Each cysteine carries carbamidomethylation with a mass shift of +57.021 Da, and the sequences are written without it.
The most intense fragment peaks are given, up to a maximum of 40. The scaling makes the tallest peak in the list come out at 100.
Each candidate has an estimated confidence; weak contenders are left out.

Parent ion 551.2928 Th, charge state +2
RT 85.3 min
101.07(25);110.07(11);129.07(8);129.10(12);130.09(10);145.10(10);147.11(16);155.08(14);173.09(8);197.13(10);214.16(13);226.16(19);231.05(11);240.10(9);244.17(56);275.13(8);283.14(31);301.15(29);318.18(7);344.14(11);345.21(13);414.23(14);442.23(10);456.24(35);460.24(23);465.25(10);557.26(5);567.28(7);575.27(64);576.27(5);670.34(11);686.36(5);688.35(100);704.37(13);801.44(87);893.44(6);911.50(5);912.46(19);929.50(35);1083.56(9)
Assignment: ATQIIDDTPK
Probability correct: 99%
PTMs: none | Formula: C47H80N12O18 | Monoisotopic mass: 1100.5714 Da | Measured neutral mass: 1100.571 Da | Residues the ladder does not order: A1-T2
Fragment matches:
147.11 → y1
244.17 → y2
345.21 → y3
460.24 → y4
575.27 → y5
688.35 → y6
801.44 → y7
929.50 → y8
465.25 → y8^2+
173.09 → b2
301.15 → b3
414.23 → b4
129.10 → y1-H2O
130.09 → y1-NH3
226.16 → y2-H2O
442.23 → y4-H2O
557.26 → y5-H2O
670.34 → y6-H2O
911.50 → y8-H2O
912.46 → y8-NH3
456.24 → y8-H2O^2+
155.08 → b2-H2O
283.14 → b3-H2O
145.10 → a2
101.07 → immonium Q

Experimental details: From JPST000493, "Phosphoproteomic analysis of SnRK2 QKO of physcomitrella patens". Phosphopeptide analysis by LC-MS/MS on a TripleTOF 5600; identification with Mascot and label-free quantification with Skyline. Recorded for this sample: organism: Physcomitrella patens. Peptides were generated by digestion with trypsin. MS instrument: TripleTOF 5600.